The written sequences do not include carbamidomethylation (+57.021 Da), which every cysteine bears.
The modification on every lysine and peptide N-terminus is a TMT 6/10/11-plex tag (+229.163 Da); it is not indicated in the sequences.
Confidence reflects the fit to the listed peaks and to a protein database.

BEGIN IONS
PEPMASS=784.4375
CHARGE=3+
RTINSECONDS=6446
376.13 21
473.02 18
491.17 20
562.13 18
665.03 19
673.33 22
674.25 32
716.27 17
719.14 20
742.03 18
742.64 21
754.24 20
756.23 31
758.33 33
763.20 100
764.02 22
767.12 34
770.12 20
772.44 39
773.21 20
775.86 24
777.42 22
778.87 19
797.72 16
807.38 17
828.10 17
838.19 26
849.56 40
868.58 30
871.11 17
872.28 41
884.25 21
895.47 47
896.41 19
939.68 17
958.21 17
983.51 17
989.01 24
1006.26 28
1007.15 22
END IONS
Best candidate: QIFFGLAPGWVVNMADK - probable, 90%
Modified residues: only the fixed ones | Molecular formula: C106[13C]8H173N23[15N]2O26S | Monoisotopic mass: 2350.2913 Da | Intensity explained: 17% | Bond coverage: 6 of 16 | From protein: Large ribosomal subunit protein uL15m (Mrpl15, Q9CPR5) | Protein positions: 263-279 | Protein's organism: Mus musculus | Observed mass: 2350.291 Da | Residues whose order the peaks leave open: Q1-A7, P8-W10, N13-M14
Interpreted peaks:
376.13: y1
491.17: y2
562.13: y3
807.38: y5
673.33: y10(2+)
674.25: b10(2+)
895.47: b14(2+)

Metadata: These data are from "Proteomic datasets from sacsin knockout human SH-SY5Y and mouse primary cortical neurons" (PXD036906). The specimen is from Mus musculus. Enzyme: trypsin. Note that fragmentation was by CID. Fragment masses are of low resolution, good to about 0.5 m/z.